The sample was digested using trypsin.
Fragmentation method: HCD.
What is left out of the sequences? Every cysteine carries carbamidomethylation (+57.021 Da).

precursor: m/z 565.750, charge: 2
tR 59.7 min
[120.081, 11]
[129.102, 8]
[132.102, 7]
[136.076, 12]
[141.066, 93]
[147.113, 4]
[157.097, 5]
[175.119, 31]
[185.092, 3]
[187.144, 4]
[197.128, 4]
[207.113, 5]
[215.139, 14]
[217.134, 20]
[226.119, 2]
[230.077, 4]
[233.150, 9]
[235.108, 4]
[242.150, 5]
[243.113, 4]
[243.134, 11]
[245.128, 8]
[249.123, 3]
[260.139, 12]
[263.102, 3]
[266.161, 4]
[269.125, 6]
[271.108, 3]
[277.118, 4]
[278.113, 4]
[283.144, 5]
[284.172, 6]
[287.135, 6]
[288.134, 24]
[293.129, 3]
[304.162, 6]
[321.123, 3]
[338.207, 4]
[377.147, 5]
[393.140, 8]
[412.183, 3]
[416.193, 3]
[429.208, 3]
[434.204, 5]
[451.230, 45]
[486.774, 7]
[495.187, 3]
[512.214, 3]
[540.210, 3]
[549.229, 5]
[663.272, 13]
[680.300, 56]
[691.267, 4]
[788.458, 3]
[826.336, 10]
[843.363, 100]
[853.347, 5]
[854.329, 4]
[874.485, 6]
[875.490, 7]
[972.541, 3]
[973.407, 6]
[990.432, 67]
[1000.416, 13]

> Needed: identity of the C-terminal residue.
Arginine, i.e. R.

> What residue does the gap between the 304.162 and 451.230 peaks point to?
Taking the difference yields 147.068, in agreement with phenylalanine (F), residue mass 147.068.

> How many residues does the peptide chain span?
Number of residues: 8.

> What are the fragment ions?
| m/z | ion |
|---|---|
| 175.12 | y1 +R |
| 304.16 | y2 +E |
| 451.23 | y3 +F |
| 680.30 | y5 +ND |
| 843.36 | y6 +Y |
| 990.43 | y7 +F |
| 141.07 | b1 +(carb)-P |
| 288.13 | b2 +F |
| 287.14 | y2-NH3 |
| 434.20 | y3-NH3 |
| 549.23 | y4-NH3 |
| 663.27 | y5-NH3 |
| 826.34 | y6-NH3 |
| 973.41 | y7-NH3 |
| 260.14 | a2 |
| 230.08 | ND internal |
| 235.11 | DF-CO internal |
| 249.12 | FE-CO internal |
| 263.10 | DF internal |
| 277.12 | FE internal |
| 278.11 | YN internal |
| 377.15 | NDF internal |
| 393.14 | YND internal |
| 540.21 | FYND internal |
| 120.08 | immonium F |
| 136.08 | immonium Y |

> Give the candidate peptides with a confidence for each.
(carb)-PFYNDFER
Conf.: firm, 99%